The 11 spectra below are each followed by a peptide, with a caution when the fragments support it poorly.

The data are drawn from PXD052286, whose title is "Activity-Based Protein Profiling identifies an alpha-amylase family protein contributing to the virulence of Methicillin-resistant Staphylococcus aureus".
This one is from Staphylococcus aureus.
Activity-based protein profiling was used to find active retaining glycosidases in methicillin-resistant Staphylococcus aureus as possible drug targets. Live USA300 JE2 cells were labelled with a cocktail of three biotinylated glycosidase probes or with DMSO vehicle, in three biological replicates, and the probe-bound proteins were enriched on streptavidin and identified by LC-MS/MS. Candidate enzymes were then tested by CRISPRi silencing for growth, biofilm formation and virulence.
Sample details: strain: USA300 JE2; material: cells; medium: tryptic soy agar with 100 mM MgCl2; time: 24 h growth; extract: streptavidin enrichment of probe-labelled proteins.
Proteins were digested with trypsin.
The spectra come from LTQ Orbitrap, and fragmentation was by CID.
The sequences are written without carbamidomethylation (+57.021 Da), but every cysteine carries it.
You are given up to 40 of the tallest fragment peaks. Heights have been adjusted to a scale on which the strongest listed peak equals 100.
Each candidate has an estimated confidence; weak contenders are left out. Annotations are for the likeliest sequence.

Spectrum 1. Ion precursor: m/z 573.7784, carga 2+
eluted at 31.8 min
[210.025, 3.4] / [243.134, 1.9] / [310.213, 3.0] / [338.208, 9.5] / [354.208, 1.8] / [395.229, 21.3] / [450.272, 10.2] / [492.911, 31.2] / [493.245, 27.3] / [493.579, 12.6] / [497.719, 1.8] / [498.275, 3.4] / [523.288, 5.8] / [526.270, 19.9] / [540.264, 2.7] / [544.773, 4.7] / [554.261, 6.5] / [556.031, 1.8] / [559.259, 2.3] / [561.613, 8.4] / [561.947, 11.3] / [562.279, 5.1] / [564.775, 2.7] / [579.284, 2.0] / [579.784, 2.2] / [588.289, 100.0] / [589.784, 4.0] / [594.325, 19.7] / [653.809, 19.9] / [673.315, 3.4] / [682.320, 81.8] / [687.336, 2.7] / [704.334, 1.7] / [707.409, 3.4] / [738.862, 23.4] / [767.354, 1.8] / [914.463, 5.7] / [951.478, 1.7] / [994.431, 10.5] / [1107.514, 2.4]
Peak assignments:
y5	687.336
y7	914.463
p-H2O 2+	564.775
Likeliest peptide: MTNLETYFK [fairly high]

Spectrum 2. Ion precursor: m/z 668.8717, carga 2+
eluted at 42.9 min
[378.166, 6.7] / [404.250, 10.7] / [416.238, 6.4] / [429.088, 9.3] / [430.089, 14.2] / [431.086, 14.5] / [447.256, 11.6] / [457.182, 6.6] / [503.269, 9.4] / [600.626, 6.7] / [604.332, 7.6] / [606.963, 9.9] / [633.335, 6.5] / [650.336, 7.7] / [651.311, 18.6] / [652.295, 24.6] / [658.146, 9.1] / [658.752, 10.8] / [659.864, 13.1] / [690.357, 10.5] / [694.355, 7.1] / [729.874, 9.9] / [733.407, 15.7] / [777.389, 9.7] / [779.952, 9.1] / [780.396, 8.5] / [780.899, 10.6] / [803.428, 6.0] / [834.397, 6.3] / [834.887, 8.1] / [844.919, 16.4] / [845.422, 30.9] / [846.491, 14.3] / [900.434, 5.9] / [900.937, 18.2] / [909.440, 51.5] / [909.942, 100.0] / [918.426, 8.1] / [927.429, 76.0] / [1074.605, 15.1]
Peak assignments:
y4	404.250
y7	733.407
y8	846.491
y10	1074.605
b3	378.166
b5	604.332
p-H2O 2+	659.864
Likeliest peptide: VYDLLETVGLSK [fairly high]

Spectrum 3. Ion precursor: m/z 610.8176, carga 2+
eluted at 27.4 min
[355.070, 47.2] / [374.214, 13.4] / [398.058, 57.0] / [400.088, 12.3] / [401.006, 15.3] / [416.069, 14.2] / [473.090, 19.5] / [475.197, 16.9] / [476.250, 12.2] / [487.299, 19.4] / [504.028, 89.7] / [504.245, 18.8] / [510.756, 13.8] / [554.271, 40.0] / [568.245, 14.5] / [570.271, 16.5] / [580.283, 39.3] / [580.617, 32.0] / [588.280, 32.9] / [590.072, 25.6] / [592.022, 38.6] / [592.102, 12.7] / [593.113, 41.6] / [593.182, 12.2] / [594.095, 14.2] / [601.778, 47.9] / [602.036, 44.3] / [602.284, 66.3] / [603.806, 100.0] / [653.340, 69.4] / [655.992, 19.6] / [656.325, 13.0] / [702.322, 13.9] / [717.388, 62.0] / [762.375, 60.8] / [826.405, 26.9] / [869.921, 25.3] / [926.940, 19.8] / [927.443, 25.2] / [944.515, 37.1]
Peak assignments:
y3	374.214
y4	487.299
y6	717.388
y8	944.515
b4	504.245
a4	476.250
Likeliest peptide: FENLTEIQAR [fairly high]

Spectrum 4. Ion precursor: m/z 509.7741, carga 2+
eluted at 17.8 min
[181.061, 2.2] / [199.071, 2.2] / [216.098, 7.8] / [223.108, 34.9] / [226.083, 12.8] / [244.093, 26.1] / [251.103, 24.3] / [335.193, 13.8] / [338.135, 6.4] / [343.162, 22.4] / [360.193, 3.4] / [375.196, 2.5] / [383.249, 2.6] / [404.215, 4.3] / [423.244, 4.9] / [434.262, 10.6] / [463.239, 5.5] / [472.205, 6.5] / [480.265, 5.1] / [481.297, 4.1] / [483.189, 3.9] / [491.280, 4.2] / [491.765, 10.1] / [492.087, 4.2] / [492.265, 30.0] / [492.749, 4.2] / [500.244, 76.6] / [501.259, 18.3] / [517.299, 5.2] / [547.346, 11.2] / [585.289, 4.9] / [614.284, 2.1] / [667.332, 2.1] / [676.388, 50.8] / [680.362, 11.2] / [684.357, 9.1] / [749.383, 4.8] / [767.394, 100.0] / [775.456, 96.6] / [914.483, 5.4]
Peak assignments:
y3	335.193
y4	434.262
y5	547.346
y6	676.388
y7	775.456
b2	244.093
b3	343.162
b4	472.205
b5	585.289
b6	684.357
b2-H2O	226.083
b6-NH3	667.332
a2	216.098
p-NH3 2+	501.259
Likeliest peptide: NEVEIVSTK [high]

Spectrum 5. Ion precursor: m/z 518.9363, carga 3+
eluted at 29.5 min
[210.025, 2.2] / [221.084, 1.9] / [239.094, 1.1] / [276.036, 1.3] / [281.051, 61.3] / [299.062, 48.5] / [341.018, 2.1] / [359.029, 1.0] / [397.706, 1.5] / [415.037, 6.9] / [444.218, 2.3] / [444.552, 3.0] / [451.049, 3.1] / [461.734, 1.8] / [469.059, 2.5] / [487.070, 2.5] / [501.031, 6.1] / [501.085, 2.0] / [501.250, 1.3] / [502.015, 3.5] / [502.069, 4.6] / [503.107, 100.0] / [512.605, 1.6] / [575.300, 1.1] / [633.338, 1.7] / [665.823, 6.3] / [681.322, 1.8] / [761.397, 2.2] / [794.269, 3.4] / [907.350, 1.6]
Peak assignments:
y5	633.338
y6	761.397
b6	681.322
b7 2+	397.706
b8 2+	461.734
b10 2+	575.300
Likeliest peptide: DHIVSEIQNLQMK [fairly high]

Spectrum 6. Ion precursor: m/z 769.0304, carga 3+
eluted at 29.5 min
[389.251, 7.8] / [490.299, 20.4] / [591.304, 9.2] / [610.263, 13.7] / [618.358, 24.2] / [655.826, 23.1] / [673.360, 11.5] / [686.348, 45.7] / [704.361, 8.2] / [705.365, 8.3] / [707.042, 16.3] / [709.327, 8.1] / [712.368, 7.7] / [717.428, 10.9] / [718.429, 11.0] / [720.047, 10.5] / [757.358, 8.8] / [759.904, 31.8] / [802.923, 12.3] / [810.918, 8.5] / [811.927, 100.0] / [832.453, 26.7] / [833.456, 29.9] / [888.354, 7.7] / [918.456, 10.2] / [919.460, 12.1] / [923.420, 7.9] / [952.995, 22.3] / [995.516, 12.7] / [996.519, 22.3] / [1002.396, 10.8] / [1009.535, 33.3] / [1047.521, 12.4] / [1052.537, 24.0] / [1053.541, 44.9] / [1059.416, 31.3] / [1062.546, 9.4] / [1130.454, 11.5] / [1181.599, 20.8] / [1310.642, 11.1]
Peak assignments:
y6	610.263
y8	888.354
y9	1002.396
y10	1059.416
y11	1130.454
b10	1062.546
y7-CH4SO	709.327
Likeliest peptide: YKEDGTGLVVLAGNDYGM[+15.9949]GSSR [fairly high]

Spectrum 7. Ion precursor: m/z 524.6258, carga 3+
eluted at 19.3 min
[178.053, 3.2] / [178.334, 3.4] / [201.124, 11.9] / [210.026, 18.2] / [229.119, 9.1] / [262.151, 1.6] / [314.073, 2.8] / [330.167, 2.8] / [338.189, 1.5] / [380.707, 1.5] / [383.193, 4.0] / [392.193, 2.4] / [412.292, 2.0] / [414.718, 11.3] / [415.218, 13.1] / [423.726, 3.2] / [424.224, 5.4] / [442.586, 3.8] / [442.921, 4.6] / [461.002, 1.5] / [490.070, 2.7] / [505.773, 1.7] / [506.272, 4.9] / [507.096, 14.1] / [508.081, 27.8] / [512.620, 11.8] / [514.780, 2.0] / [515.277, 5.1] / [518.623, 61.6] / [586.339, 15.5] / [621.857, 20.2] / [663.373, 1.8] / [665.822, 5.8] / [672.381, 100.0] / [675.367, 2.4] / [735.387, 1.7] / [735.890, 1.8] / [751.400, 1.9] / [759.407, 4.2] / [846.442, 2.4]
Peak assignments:
y7	675.367
y7 2+	338.189
y12 2+	586.339
y13 2+	621.857
y14 2+	672.381
b2	229.119
b3	330.167
y14-H2O 2+	663.373
b4-H2O	383.193
b8-H2O	751.400
a2	201.124
p-H2O 3+	518.623
Likeliest peptide: DLTAPTAVKPTTSAAK [fairly high]

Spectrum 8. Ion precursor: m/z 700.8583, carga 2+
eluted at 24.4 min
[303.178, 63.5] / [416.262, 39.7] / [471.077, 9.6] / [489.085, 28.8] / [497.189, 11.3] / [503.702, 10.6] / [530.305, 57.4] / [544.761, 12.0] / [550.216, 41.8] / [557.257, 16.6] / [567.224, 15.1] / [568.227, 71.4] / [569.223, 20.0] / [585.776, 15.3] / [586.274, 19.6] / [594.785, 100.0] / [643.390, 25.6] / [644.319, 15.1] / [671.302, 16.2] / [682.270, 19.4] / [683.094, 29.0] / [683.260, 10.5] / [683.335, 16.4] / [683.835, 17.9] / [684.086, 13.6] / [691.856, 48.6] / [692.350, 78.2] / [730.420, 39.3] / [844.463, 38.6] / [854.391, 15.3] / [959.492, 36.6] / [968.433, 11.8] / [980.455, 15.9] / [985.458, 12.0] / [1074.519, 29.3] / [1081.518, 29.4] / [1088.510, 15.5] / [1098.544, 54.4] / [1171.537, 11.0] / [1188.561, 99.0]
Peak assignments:
y3	303.178
y4	416.262
y5	530.305
y6	643.390
y7	730.420
y8	844.463
y9	959.492
y10	1074.519
y11	1188.561
y11 2+	594.785
y12 2+	644.319
b5	557.257
b6	671.302
b9	985.458
b10	1098.544
y11-NH3	1171.537
y11-H2O 2+	585.776
y11-NH3 2+	586.274
b8-NH3	854.391
b9-NH3	968.433
b10-NH3	1081.518
p-H2O 2+	691.856
p-NH3 2+	692.350
Likeliest peptide: IVNDDNSLNIGAR [high]

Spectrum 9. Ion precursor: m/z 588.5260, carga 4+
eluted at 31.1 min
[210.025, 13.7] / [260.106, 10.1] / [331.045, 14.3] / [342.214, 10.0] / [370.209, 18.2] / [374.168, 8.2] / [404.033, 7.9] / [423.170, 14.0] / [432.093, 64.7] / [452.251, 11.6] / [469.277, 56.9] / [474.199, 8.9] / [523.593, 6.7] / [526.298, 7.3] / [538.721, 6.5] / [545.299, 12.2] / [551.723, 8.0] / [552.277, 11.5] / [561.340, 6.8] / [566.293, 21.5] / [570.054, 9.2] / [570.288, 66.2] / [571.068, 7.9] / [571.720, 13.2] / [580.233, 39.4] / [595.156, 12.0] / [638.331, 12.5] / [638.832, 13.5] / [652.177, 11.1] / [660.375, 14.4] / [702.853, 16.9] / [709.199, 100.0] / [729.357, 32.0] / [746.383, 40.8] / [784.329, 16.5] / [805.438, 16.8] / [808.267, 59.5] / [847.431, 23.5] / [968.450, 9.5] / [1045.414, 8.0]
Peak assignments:
y9 2+	545.299
y11 2+	638.331
y12 2+	702.853
b6	784.329
y11 2+ M+1	638.832
Likeliest peptide: VWGYDYYEDANTVNVHIHR [low]

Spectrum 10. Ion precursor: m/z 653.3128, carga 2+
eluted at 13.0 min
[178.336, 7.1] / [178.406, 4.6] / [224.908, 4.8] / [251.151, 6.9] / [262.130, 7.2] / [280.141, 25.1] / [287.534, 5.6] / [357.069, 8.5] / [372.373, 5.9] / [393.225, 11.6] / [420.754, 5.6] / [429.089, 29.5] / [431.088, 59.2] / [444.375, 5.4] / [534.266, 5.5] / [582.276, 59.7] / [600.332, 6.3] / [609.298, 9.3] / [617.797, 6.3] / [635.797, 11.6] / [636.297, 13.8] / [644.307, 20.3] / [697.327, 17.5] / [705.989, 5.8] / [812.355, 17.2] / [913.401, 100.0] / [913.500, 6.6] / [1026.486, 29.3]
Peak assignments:
y5	534.266
y6	697.327
y7	812.355
y8	913.401
y9	1026.486
y10 2+	582.276
y11 2+	617.797
b3	280.141
b4	393.225
b6	609.298
b3-H2O	262.130
p-H2O 2+	644.307
internal HI	251.151
Likeliest peptide: AAHITDYSNASR [high]

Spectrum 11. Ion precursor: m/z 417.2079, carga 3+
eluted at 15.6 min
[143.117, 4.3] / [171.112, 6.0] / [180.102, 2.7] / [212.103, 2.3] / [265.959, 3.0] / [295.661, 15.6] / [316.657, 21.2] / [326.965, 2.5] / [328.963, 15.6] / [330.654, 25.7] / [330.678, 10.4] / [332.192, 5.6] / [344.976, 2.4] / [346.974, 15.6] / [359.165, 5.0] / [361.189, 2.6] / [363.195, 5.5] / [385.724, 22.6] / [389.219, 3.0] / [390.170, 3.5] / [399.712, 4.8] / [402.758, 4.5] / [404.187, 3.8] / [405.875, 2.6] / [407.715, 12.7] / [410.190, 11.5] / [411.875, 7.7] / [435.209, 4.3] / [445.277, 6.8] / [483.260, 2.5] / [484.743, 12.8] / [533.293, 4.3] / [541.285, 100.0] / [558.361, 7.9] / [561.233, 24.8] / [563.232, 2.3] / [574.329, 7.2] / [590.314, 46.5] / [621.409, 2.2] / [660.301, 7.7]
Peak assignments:
y5	533.293
y6	590.314
y6 2+	295.661
b5	561.233
b6	660.301
b6 2+	330.654
b7 2+	359.165
Likeliest peptide: KAMDDVGGDITK [fairly high]